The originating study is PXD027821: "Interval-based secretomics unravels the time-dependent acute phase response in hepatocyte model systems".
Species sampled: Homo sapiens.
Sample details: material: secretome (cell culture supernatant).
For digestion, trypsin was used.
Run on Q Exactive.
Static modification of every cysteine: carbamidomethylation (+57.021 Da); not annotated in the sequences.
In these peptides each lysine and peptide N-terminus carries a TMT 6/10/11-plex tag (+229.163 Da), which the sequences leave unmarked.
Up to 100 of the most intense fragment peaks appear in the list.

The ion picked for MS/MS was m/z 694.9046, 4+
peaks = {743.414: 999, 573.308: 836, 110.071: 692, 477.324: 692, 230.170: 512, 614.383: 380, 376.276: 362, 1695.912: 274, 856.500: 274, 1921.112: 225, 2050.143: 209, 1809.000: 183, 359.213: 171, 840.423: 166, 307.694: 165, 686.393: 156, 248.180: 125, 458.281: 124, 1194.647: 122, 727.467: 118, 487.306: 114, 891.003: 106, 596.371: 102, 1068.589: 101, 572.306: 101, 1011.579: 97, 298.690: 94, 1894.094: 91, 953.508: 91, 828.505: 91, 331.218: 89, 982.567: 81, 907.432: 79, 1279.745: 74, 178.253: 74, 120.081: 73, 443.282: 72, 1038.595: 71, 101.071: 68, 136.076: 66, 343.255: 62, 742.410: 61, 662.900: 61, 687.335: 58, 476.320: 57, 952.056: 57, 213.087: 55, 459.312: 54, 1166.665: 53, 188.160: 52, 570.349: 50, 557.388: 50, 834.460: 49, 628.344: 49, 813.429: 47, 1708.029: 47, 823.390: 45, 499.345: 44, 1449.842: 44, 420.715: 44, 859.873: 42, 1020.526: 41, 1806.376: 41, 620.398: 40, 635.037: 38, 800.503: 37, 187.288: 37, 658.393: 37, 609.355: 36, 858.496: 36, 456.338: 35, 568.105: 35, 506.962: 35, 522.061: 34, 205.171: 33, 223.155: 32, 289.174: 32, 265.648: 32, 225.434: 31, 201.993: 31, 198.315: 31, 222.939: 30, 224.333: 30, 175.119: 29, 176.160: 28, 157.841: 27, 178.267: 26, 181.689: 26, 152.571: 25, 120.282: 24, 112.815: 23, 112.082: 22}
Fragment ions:
m/z 376.276: y1 +K
m/z 477.324: y2 +T
m/z 614.383: y3 +H
m/z 307.694: y3^2+
m/z 727.467: y4 +I
m/z 570.349: y13^3+
m/z 1921.112: y15 +PD
m/z 359.213: b1 +E
m/z 458.281: b2 +V
m/z 573.308: b3 +D
m/z 686.393: b4 +I
m/z 743.414: b5 +G
m/z 856.500: b6 +I
m/z 1695.912: b14
m/z 1809.000: b15 +I
m/z 2050.143: b17 +LQ
m/z 459.312: y2-18
m/z 596.371: y3-18
m/z 298.690: y3-18^2+
m/z 952.056: y15-18^2+
m/z 331.218: a1
m/z 658.393: a4
m/z 828.505: a6
m/z 213.087: int(PD)
m/z 101.071: immonium Q
m/z 110.071: immonium H
m/z 230.170: tag ion
Leading candidate: EVDIGIPDATGRLEILQIHTK
Estimated probability: 99%
Not ruled out: none close
Mods: only the fixed ones; Formula: C118[13C]8H212N30[15N]2O37; Calculated monoisotopic mass: 2775.5900 Da; Intensity explained: 67%; Protein's organism: Homo sapiens; Order taken from the database: P7-D8, A9-E14, L16-Q17